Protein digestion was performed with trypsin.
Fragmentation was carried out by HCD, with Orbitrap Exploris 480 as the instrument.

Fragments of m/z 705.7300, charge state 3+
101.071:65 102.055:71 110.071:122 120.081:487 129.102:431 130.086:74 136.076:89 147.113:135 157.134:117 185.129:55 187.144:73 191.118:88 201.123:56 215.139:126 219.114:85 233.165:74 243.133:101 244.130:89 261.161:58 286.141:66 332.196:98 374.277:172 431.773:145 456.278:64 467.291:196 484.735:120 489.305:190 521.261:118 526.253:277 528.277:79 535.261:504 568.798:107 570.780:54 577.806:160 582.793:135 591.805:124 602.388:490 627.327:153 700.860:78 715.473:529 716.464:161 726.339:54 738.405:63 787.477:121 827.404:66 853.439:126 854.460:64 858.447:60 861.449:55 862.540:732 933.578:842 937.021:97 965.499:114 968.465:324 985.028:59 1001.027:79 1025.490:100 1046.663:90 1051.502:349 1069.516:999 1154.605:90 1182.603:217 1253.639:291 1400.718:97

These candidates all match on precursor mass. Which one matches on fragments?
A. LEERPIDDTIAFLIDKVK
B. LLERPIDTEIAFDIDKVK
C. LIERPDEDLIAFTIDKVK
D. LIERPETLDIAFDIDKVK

Candidate A.

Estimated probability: 0.99
Identified fragments: 147.113: y(1); 374.277: y(3); 489.305: y(4); 602.388: y(5); 715.473: y(6); 862.540: y(7); 431.773: y(7)(2+); 933.578: y(8); 467.291: y(8)(2+); 1046.663: y(9); 937.021: y(16)(2+); 243.133: b(2); 528.277: b(4); 738.405: b(6); 853.439: b(7); 968.465: b(8); 484.735: b(8)(2+); 1069.516: b(9); 535.261: b(9)(2+); 1182.603: b(10); 591.805: b(10)(2+); 1253.639: b(11); 627.327: b(11)(2+); 1400.718: b(12); 700.860: b(12)(2+); 985.028: b(17)(2+); 129.102: y(1)-H2O; 130.086: y(1)-NH3; 1051.502: b(9)-H2O; 526.253: b(9)-H2O(2+); 582.793: b(10)-H2O(2+); 215.139: a(2); 1154.605: a(10); 157.134: internal IA-CO; 185.129: internal IA; 191.118: internal AF-CO; 219.114: internal AF; 233.165: internal FL-CO; 244.130: internal DK; 261.161: internal FL; 332.196: internal IAF; 102.055: immonium E; 120.081: immonium F